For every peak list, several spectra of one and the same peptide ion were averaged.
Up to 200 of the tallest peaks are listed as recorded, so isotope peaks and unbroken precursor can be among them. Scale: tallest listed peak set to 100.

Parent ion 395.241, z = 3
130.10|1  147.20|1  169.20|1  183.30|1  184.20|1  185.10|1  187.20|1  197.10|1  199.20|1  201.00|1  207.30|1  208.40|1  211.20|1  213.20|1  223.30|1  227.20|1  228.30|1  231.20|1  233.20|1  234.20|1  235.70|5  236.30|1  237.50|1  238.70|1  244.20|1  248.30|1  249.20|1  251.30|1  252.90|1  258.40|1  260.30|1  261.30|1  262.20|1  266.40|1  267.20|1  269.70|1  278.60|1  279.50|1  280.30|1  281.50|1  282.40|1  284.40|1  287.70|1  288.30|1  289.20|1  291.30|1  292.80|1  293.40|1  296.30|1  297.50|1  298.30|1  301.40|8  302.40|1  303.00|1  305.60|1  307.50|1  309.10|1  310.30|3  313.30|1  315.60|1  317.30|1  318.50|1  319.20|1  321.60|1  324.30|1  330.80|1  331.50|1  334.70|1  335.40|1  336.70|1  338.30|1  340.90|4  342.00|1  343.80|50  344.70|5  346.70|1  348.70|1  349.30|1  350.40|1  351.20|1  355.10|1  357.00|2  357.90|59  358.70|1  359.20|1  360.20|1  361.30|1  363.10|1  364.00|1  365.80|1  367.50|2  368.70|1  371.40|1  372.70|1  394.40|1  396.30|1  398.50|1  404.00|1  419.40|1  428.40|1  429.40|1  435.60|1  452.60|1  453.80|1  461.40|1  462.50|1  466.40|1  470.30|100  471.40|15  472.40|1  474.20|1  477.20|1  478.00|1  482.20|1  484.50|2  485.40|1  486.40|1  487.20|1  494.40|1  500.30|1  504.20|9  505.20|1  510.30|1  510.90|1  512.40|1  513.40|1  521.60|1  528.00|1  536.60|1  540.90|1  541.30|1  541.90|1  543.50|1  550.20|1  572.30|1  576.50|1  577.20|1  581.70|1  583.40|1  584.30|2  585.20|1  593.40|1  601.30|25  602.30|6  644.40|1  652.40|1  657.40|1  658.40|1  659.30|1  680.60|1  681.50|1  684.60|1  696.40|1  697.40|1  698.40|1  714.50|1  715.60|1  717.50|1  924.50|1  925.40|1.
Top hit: FIDQPLPIIK
Estimated confidence: 90%
Chemical formula: C58H94N12O14 | Bonds covered: 3 of 9 | Source protein: Elongation factor 1-gamma (tef3, P40921) | Protein positions: 207-216 | Protein's organism: Schizosaccharomyces pombe | Order not shown by the fragments: F1-Q4, P7-K10
Fragment annotation: 235.70 y4++, 301.40 b5++, 340.90 y6++, 357.90 b6++, 470.30 y4, 471.40 y4 isotope, 504.20 b4, 505.20 b4 isotope, 601.30 b5, 602.30 b5 isotope

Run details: The biological source of the sample is Schizosaccharomyces pombe. Which fragmentation method? CID. Low-resolution MS/MS; allow 0.5 m/z on fragment masses.